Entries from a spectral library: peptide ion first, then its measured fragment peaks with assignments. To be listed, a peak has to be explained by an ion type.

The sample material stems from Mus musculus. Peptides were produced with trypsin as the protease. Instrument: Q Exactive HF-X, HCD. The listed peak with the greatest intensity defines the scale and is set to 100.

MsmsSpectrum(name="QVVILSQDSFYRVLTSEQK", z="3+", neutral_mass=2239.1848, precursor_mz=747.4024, mz_values=np.array([185.164, 200.139, 210.123, 213.159, 228.134, 257.160, 258.144, 275.171, 309.192, 310.173, 327.202, 422.276, 423.260, 491.246, 535.357, 592.293, 679.359, 705.378, 736.868, 741.398, 800.902, 835.907, 844.417, 891.949, 892.454, 900.959, 957.503, 998.526, 1007.035, 1357.718, 1687.833]), intensity_values=np.array([14, 59, 26, 11, 35, 12, 18, 17, 24, 18, 21, 10, 18, 13, 6, 16, 18, 6, 8, 45, 14, 7, 100, 9, 11, 86, 47, 6, 61, 8, 7]), label=["internal-VI-CO", "a2", "b2-H2O", "internal-VI", "b2", "y2-H2O", "y2-NH3", "y2", "b3-H2O", "b3-NH3", "b3", "b4-H2O", "b4-NH3", "y4", "b5-H2O", "y5", "y11²⁺", "y6", "y12²⁺", "precursor-H2O³⁺", "y13²⁺", "y14-NH3²⁺", "y14²⁺", "y15-H2O²⁺", "y15-NH3²⁺", "y15²⁺", "y16²⁺", "y17-NH3²⁺", "y17²⁺", "y11", "y14"])
Match confidence: secure

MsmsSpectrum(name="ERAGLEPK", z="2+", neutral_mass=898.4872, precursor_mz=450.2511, mz_values=np.array([70.066, 84.081, 86.097, 129.102, 130.087, 147.113, 226.155, 244.165, 527.294, 543.314, 614.350, 628.341, 656.337]), intensity_values=np.array([25, 25, 17, 35, 8, 27, 19, 100, 15, 13, 15, 9, 46]), label=["imm P", "imm K-NH3", "imm L/I", "y1-H2O", "y1-NH3", "y1", "y2-H2O", "y2", "b5", "y5", "y6", "a6", "b6"])
Match confidence: secure

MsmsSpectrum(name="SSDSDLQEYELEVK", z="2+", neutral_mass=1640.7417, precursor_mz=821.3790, mz_values=np.array([129.102, 130.087, 136.076, 147.076, 147.113, 157.061, 175.071, 203.066, 246.181, 272.087, 290.098, 318.092, 375.223, 474.146, 488.306, 492.156, 617.349, 780.410, 909.455, 1020.492, 1037.515, 1150.595, 1265.622]), intensity_values=np.array([65, 33, 28, 41, 56, 35, 54, 34, 57, 64, 48, 32, 37, 52, 48, 48, 38, 78, 100, 52, 90, 46, 36]), label=["y1-H2O", "y1-NH3", "imm Y", "a2", "y1", "b2-H2O", "b2", "internal-SD", "y2", "b3-H2O", "b3", "internal-DSD", "y3", "b5-H2O", "y4", "b5", "y5", "y6", "y7", "y8-NH3", "y8", "y9", "y10"])
Match confidence: secure